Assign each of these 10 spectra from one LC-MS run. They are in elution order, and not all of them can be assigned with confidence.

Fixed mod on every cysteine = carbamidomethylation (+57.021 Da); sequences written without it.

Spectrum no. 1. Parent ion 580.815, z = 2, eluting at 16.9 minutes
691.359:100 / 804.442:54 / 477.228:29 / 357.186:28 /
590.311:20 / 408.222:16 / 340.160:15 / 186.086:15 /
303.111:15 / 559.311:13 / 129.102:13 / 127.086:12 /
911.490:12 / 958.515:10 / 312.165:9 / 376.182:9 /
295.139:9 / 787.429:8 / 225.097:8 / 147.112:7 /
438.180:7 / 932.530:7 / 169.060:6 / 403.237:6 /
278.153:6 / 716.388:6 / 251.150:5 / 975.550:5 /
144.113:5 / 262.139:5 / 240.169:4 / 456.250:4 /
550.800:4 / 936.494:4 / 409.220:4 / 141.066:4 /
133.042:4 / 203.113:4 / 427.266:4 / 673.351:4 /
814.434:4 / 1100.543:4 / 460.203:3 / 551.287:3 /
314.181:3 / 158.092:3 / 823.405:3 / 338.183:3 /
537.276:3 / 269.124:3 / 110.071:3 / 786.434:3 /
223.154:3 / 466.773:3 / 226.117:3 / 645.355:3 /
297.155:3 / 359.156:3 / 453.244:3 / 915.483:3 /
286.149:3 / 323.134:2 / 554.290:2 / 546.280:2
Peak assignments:
* 147.112 = y1+ +K
* 262.139 = y2+ +D
* 376.182 = y3+ +N
* 477.228 = y4+ +T
* 590.311 = y5+ +I
* 691.359 = y6+ +T
* 804.442 = y7+ +I
* 975.550 = y8+ +K[Carbamyl]
* 186.086 = b2+ +AN
* 357.186 = b3+ +K[Carbamyl]
* 129.102 = y1-H2O+
* 359.156 = y3-NH3+
* 460.203 = y4-NH3+
* 673.351 = y6-H2O+
* 786.434 = y7-H2O+
* 958.515 = y8-NH3+
* 169.060 = b2-NH3+
* 340.160 = b3-NH3+
* 453.244 = b4-NH3+
* 554.290 = b5-NH3+
* 158.092 = a2+
* 286.149 = NK[Carbamyl] internal
Putative peptide: ANK[Carbamyl]ITITNDK 90%
Theoretical neutral mass: 1159.6197 Da
Explained intensity: 60%
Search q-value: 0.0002
Precursor neutral mass: 1159.615 Da

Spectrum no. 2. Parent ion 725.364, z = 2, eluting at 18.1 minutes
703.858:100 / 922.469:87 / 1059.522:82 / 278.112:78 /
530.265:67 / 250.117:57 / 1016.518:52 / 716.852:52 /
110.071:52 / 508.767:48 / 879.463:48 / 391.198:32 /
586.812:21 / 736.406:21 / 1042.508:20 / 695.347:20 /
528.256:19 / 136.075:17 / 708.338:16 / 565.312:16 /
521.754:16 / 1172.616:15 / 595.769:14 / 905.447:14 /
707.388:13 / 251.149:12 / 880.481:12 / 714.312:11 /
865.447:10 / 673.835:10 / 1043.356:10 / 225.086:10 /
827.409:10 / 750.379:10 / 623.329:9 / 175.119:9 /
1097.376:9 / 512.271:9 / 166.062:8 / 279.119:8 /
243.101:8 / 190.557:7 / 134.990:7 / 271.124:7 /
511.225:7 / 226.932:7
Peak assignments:
* 175.119 = y1+ +R
* 623.329 = y4+ +YK[Carbamyl]N
* 736.406 = y5+ +L
* 865.447 = y6+ +E
* 922.469 = y7+ +G
* 1059.522 = y8+ +H
* 530.265 = y8++
* 1172.616 = y9+ +I
* 586.812 = y9++
* 278.112 = b2+ +NY
* 391.198 = b3+ +I
* 528.256 = b4+ +H
* 714.312 = b6+ +GE
* 827.409 = b7+ +L
* 905.447 = y7-NH3+
* 1042.508 = y8-NH3+
* 521.754 = y8-NH3++
* 511.225 = b4-NH3+
* 250.117 = a2+
* 716.852 = prec-NH3++
* 251.149 = IH internal
* 110.071 = Imm-H
* 136.075 = Imm-Y
Putative peptide: NYIHGELYK[Carbamyl]NR 85%
Theoretical neutral mass: 1448.7161 Da
Explained intensity: 61%
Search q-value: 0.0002
Taxon: Homo sapiens
Precursor neutral mass: 1448.713 Da

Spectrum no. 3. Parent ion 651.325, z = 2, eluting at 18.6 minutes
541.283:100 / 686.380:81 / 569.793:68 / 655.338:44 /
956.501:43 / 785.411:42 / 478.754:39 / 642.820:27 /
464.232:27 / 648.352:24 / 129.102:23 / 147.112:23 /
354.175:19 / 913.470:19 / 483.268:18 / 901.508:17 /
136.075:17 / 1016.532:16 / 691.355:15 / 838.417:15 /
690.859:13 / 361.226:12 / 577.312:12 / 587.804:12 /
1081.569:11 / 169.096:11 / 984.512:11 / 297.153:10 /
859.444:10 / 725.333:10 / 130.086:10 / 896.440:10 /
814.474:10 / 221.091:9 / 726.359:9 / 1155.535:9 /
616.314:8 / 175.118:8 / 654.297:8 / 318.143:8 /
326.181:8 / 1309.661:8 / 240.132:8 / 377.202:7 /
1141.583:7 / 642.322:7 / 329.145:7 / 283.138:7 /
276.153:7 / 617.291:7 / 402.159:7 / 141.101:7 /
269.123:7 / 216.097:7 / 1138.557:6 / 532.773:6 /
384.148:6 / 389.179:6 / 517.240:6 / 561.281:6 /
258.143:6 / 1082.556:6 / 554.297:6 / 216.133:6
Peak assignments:
* 147.112 = y1+ +K
* 276.153 = y2+ +E
* 377.202 = y3+ +T
* 464.232 = y4+ +S
* 577.312 = y5+ +I
* 648.352 = y6+ +A
* 785.411 = y7+ +H
* 913.470 = y8+ +Q
* 984.512 = y9+ +A
* 541.283 = y10++ +P
* 569.793 = y11++ +G
* 221.091 = b2+ +YG
* 318.143 = b3+ +P
* 389.179 = b4+ +A
* 517.240 = b5+ +Q
* 654.297 = b6+ +H
* 725.333 = b7+ +A
* 838.417 = b8+ +I
* 1155.535 = b11+ +STE
* 129.102 = y1-H2O+
* 130.086 = y1-NH3+
* 258.143 = y2-H2O+
* 896.440 = y8-NH3+
* 532.773 = y10-NH3++
* 561.281 = y11-NH3++
* 642.322 = prec-H2O++
* 141.101 = PA-CO internal
* 169.096 = PA internal
* 297.153 = PAQ internal
* 354.175 = GPAQ internal
* 136.075 = Imm-Y
Putative peptide: YGPAQHAISTEK 99%
Theoretical neutral mass: 1300.6412 Da
Explained intensity: 52%
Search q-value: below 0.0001
Taxon: Homo sapiens
Precursor neutral mass: 1300.635 Da

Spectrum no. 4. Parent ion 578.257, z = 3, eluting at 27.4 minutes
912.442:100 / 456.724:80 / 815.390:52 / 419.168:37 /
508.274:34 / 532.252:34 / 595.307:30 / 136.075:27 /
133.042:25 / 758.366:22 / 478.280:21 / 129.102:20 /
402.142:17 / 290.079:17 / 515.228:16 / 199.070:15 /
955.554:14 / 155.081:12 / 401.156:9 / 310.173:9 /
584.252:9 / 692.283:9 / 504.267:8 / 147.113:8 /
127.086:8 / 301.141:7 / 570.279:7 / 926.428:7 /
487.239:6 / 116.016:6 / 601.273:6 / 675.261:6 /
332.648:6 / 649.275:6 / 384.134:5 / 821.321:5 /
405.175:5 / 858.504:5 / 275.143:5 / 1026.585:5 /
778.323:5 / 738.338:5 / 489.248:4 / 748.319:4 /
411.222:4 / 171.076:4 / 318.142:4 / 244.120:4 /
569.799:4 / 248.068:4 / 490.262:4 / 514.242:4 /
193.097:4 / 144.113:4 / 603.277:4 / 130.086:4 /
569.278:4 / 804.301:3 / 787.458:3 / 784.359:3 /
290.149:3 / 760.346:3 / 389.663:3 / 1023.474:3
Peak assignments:
* 147.113 = y1+ +K
* 310.173 = y2+ +Y
* 411.222 = y3+ +T
* 508.274 = y4+ +P
* 595.307 = y5+ +S
* 758.366 = y6+ +Y
* 815.390 = y7+ +G
* 912.442 = y8+ +P
* 456.724 = y8++
* 248.068 = b2+ +CS
* 419.168 = b3+ +K[Carbamyl]
* 532.252 = b4+ +I
* 692.283 = b5+ +C
* 821.321 = b6+ +E
* 129.102 = y1-H2O+
* 130.086 = y1-NH3+
* 490.262 = y4-H2O+
* 1023.474 = y9-H2O+
* 401.156 = b3-H2O+
* 402.142 = b3-NH3+
* 514.242 = b4-H2O+
* 515.228 = b4-NH3+
* 675.261 = b5-NH3+
* 804.301 = b6-NH3+
* 133.042 = a1+
* 127.086 = PG-CO internal
* 155.081 = PG internal
* 290.079 = CE internal
* 318.142 = PGY internal
* 405.175 = PGYS internal
* 603.277 = PGYSPT internal
* 136.075 = Imm-Y
Putative peptide: CSK[Carbamyl]ICEPGYSPTYK 85%
Theoretical neutral mass: 1731.7596 Da
Explained intensity: 76%
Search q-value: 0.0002
Taxon: Homo sapiens
Precursor neutral mass: 1731.749 Da

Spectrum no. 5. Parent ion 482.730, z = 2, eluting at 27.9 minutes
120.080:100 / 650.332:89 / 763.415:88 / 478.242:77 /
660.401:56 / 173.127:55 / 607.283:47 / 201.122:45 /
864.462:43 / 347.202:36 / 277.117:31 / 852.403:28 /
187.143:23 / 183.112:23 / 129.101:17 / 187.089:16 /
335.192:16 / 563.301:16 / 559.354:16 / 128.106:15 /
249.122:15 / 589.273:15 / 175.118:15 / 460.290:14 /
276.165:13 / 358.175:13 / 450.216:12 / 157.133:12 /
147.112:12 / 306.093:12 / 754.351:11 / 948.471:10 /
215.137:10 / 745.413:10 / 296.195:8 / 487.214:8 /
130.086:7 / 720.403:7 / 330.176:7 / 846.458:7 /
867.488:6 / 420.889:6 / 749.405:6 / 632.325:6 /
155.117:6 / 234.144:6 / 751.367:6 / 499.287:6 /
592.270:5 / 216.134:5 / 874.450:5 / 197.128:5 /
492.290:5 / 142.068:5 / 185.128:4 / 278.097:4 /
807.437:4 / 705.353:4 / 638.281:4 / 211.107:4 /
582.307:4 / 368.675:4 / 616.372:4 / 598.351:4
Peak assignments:
* 175.118 = y1+ +R
* 276.165 = y2+ +T
* 347.202 = y3+ +A
* 478.242 = y4+ +M
* 607.283 = y5+ +E
* 754.351 = y6+ +F
* 211.107 = b2+ +[Glu->pyro-Glu]-EV
* 358.175 = b3+ +F
* 487.214 = b4+ +E
* 589.273 = y5-H2O+
* 368.675 = y6-H2O++
* 183.112 = a2+
* 330.176 = a3+
* 120.080 = Imm-F
Putative peptide: [Glu->pyro-Glu]-EVFEMATR 75%
Precursor neutral mass: 963.445 Da

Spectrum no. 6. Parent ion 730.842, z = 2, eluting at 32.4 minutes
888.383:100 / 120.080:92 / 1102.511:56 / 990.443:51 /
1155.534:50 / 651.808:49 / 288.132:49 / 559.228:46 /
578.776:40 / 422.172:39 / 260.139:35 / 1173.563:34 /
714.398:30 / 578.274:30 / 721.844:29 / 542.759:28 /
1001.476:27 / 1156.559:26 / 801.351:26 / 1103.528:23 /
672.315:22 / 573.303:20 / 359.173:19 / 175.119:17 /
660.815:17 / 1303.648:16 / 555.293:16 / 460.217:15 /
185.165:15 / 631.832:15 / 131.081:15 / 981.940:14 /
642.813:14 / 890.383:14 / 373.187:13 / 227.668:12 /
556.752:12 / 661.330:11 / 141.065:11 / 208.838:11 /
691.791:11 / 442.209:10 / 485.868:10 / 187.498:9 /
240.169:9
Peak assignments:
* 422.172 = y3+ +CDK
* 559.228 = y4+ +H
* 672.315 = y5+ +L
* 801.351 = y6+ +E
* 888.383 = y7+ +S
* 1001.476 = y8+ +L
* 1102.511 = y9+ +T
* 1173.563 = y10+ +A
* 660.815 = y11++ +F
* 141.065 = b2+ +GT[Dehydrated]
* 288.132 = b3+ +F
* 359.173 = b4+ +A
* 460.217 = b5+ +T
* 573.303 = b6+ +L
* 542.759 = y9-H2O++
* 1155.534 = y10-H2O+
* 578.274 = y10-H2O++
* 578.776 = y10-NH3++
* 651.808 = y11-H2O++
* 442.209 = b5-H2O+
* 555.293 = b6-H2O+
* 260.139 = a3+
* 721.844 = prec-H2O++
* 120.080 = Imm-F
Putative peptide: GT[Dehydrated]FATLSELHCDK 35% or GTFAT[Dehydrated]LSELHCDK 20%
Localization is not certain.
Precursor neutral mass: 1459.669 Da

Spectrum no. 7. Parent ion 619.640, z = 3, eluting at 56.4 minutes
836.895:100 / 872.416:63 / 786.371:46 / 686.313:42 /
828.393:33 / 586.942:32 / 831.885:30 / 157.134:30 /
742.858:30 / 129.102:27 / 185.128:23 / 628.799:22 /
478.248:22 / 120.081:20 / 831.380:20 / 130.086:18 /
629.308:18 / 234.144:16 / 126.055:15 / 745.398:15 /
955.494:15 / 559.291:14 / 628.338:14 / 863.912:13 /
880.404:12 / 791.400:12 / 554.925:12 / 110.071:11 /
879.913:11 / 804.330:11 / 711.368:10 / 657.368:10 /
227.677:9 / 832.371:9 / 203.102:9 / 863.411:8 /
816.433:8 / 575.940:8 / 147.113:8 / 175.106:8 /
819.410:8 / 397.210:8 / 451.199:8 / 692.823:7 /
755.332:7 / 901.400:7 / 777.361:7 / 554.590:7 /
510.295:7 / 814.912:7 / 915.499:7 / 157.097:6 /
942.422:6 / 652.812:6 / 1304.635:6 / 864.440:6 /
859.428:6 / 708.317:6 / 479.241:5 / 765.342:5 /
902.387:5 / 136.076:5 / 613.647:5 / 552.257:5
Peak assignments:
* 559.291 = y4+
* 745.398 = y6+ +SV
* 816.433 = y7+ +A
* 915.499 = y8+ +V
* 628.799 = y11++ +GFD[Cation:Na]
* 686.313 = y12++ +D
* 742.858 = y13++ +L
* 786.371 = y14++ +S
* 836.895 = y15++ +T
* 872.416 = y16++ +A
* 185.128 = b2+ +IA
* 942.422 = b9+
* 777.361 = y14-H2O++
* 828.393 = y15-NH3++
* 863.411 = y16-H2O++
* 863.912 = y16-NH3++
* 157.134 = a2+
* 613.647 = prec-H2O+++
* 120.081 = Imm-F
Putative peptide: IATSLDGFDVASVQQQR with a sodium ion in place of a proton (+21.982 Da); the site is not settled 90%
Taxon: Homo sapiens
Precursor neutral mass: 1855.898 Da

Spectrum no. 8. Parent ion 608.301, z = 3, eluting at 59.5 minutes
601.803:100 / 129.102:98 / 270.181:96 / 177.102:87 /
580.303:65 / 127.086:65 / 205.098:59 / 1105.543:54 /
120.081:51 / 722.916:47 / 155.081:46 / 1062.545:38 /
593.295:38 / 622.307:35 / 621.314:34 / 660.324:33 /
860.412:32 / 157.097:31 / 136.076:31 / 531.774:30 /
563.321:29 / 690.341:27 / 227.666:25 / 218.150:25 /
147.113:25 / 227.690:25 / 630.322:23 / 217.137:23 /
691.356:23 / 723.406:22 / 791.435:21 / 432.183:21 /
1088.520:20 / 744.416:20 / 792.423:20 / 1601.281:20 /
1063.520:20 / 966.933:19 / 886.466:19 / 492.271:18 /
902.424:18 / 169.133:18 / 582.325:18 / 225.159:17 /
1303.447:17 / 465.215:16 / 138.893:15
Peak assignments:
* 147.113 = y1+ +K
* 218.150 = y2+ +A
* 563.321 = y5+ +TML
* 791.435 = y7+ +GK[Carbamyl]
* 1105.543 = y10+ +PGC
* 601.803 = y11++ +P
* 630.322 = y12++ +G
* 157.097 = b2+ +GV
* 270.181 = b3+ +L
* 621.314 = b6+ +MYG
* 1088.520 = y10-NH3+
* 593.295 = y11-NH3++
* 129.102 = a2+
* 465.215 = LMYG internal
* 136.076 = Imm-Y
Putative peptide: GVLMYGPPGCGK[Carbamyl]TMLAK 70%
Precursor neutral mass: 1821.881 Da

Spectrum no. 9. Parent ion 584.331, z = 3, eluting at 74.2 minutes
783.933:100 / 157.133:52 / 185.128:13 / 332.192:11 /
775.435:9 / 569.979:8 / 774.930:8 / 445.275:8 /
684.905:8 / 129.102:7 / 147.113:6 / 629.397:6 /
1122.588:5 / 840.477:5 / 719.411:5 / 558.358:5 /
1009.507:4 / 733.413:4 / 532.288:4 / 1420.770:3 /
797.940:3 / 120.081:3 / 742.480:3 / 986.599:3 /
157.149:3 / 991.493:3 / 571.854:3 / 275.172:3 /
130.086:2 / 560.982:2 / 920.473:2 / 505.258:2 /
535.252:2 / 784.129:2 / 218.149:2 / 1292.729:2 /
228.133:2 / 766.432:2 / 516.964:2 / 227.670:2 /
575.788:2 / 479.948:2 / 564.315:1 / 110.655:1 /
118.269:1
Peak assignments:
* 147.113 = y1+ +K
* 218.149 = y2+ +A
* 275.172 = y3+ +G
* 332.192 = y4+ +G
* 445.275 = y5+ +L
* 558.358 = y6+ +I
* 629.397 = y7+ +A
* 742.480 = y8+ +L
* 986.599 = y10+ +PF
* 571.854 = y11++ +R
* 684.905 = y13++ +PE
* 719.411 = y14++ +S[Dehydrated]
* 783.933 = y15++ +E
* 840.477 = y16++ +L
* 185.128 = b2+ +AL
* 1009.507 = b9+
* 505.258 = b9++
* 1122.588 = b10+ +L
* 129.102 = y1-H2O+
* 130.086 = y1-NH3+
* 774.930 = y15-H2O++
* 991.493 = b9-H2O+
* 157.133 = a2+
* 228.133 = LGG internal
* 120.081 = Imm-F
* 775.435 = y15-H2O++ 13C
Putative peptide: ALES[Dehydrated]PERPFLAILGGAK 85%
Theoretical neutral mass: 1749.9778 Da
Explained intensity: 85%
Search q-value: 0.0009
Taxon: Homo sapiens
Precursor neutral mass: 1749.971 Da

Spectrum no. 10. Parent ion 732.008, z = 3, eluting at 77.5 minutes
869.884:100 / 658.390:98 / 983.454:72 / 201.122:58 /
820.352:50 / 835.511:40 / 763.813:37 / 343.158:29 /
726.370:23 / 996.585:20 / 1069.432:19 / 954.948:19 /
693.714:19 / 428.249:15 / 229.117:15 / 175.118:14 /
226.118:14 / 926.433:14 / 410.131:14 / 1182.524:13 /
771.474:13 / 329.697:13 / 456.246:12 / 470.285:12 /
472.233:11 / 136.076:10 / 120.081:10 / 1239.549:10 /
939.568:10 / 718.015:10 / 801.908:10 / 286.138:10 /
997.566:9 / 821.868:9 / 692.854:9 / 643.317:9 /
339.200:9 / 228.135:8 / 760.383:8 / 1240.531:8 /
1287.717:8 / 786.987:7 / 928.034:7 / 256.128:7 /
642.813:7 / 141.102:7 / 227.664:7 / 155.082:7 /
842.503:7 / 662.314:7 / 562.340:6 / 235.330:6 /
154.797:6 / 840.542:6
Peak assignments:
* 175.118 = y1+ +R
* 763.813 = y13++
* 820.352 = y14++ +L
* 869.884 = y15++ +V
* 926.433 = y16++ +I
* 954.948 = y17++ +G
* 983.454 = y18++ +G
* 229.117 = b2+ +DL
* 286.138 = b3+ +G
* 343.158 = b4+ +G
* 456.246 = b5+ +I
* 201.122 = a2+
* 428.249 = a5+
* 155.082 = GP internal
* 228.135 = LGG internal
Putative peptide: DLGGIVLANACGPCIGQWDR and a sodium ion in place of a proton (+21.982 Da), position not fixed by the fragments 40%
Precursor neutral mass: 2193.002 Da

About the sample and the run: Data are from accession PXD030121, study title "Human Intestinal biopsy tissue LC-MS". The biological material was derived from Homo sapiens. Recorded for this sample: material: colon biopsy tissue; clinical group: severe ulcerative colitis; treatment: none (no infliximab history). The proteins had been digested by trypsin. Setup: Orbitrap Exploris 480, HCD.